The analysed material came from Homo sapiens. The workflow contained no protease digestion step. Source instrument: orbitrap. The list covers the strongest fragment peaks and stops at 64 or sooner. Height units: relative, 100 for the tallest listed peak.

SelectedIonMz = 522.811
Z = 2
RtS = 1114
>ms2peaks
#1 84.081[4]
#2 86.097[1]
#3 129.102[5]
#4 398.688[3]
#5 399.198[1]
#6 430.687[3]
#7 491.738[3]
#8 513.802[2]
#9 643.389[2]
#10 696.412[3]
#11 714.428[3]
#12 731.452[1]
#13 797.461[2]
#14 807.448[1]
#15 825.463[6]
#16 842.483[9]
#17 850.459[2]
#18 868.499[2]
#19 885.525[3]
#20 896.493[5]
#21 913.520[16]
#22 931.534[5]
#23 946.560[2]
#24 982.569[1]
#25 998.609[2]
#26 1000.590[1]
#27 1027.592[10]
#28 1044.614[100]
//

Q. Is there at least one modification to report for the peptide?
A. None.

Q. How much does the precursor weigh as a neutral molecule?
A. That works out to 1043.607 Da: (m/z − 1.00728) × 2.

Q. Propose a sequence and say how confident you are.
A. TRKEKAQAL
P(correct): 0.99

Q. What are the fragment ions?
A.
84.081 Imm-K-17
86.097 Imm-L/I
513.802 p-18^2
643.389 b5
696.412 b6-18
714.428 b6
825.463 b7-17
842.483 b7
885.525 a8
896.493 b8-17
913.520 b8
1044.614 p

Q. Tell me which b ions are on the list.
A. b5, b6, b7 and b8.

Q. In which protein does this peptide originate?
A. Proliferation marker protein Ki-67 (MKI67, P46013), residues 1821 to 1829.

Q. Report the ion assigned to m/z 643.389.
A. The signal at m/z 643.389 corresponds to b5, namely the first 5 residues (TRKEK), charge 1+.